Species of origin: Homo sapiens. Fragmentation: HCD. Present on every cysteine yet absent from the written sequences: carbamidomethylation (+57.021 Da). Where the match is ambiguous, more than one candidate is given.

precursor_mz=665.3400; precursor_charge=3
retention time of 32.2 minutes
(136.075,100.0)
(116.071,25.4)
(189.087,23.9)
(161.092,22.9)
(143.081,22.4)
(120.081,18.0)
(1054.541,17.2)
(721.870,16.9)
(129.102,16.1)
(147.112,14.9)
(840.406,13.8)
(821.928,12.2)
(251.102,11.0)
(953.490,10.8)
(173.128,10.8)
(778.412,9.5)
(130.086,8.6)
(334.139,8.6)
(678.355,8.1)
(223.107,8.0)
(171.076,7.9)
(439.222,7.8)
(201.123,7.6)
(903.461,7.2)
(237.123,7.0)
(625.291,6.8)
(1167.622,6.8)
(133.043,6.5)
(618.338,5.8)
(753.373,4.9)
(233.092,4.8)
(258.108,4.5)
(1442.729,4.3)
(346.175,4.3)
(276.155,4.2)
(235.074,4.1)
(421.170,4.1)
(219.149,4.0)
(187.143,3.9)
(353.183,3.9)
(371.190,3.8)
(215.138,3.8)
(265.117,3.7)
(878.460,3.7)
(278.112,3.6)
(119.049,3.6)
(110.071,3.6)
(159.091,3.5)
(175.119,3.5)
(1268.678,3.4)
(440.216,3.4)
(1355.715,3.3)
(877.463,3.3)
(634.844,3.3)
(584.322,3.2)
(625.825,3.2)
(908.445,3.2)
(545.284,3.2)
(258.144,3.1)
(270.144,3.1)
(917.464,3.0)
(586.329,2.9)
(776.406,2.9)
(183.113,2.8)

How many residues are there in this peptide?
The peptide has 18 residues.

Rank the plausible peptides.
STYSLSSTLTLSKADYEK (very high)

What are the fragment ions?
129.10: y1-18, 130.09: y1-17, 136.08: Imm-Y, 147.11: y1, 161.09: a2, 171.08: b2-18, 173.13: internal SL-28, 183.11: internal SL-18, 187.14: internal TL-28, 189.09: b2, 201.12: internal SL, 215.14: internal TL, 223.11: internal YS-28, 233.09: internal YS-18, 237.12: internal TY-28, 251.10: internal YS, 258.14: y2-18, 265.12: internal TY, 276.16: y2, 334.14: b3-18, 421.17: b4-18, 439.22: y3, 584.32: y10^2, 634.84: y11^2, 678.36: y12^2, 721.87: y13^2, 753.37: y6, 778.41: y14^2, 821.93: y15^2, 840.41: y7, 903.46: y16^2, 953.49: y8, 1054.54: y9, 1167.62: y10, 1268.68: y11, 1355.72: y12, 1442.73: y13

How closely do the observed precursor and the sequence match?
The calculated m/z equals 665.3370; accordingly, the error equals +4.5 ppm.